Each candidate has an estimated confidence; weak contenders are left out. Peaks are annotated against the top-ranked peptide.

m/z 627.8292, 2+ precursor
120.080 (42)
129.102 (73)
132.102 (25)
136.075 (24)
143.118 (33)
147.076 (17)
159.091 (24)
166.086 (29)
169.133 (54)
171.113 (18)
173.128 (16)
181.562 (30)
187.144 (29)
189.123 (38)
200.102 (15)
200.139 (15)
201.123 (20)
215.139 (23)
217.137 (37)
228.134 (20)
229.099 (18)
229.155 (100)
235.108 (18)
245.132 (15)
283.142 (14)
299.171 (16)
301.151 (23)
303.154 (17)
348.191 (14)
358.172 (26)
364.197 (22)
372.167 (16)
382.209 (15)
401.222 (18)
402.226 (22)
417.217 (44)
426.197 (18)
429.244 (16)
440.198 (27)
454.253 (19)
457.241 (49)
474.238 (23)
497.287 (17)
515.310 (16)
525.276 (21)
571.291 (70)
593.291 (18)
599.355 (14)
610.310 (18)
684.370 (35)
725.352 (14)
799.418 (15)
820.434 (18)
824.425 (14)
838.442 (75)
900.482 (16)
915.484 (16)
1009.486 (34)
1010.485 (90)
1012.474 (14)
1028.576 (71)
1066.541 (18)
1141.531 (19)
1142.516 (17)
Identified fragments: y1 +L 132.102; y2 +G 189.123; y4 +PM 417.217; y5 +G 474.238; y6 +P 571.291; b3 +DGK 301.151; b4 +G 358.172; b5 +V 457.241; b8 +GLG 684.370; b10 +PG 838.442; b12 +PM 1066.541; y2-H2O 171.113; b3-H2O 283.142; b9-H2O++ 382.209; b10-H2O 820.434; a5 429.244; int. GLG 228.134; int. PGPMG 440.198
Potential peptides: {"DGKGVGLGPGPMGL": "99%"}
Chemical formula: C54H91N15O17S
Theoretical neutral mass: 1253.6438 Da
Matched intensity: 31%
Cleavages seen: 8 of 13
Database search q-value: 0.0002
From protein: Collagen alpha-2(I) chain (COL1A2, P08123)
Location: 82-95
Protein's organism: Homo sapiens

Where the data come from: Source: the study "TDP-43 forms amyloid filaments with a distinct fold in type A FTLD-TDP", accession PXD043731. Sample origin: Homo sapiens. The proteins had been digested by chymotrypsin. The peptide ions were fragmented by HCD; the mass spectrometer was Orbitrap Eclipse.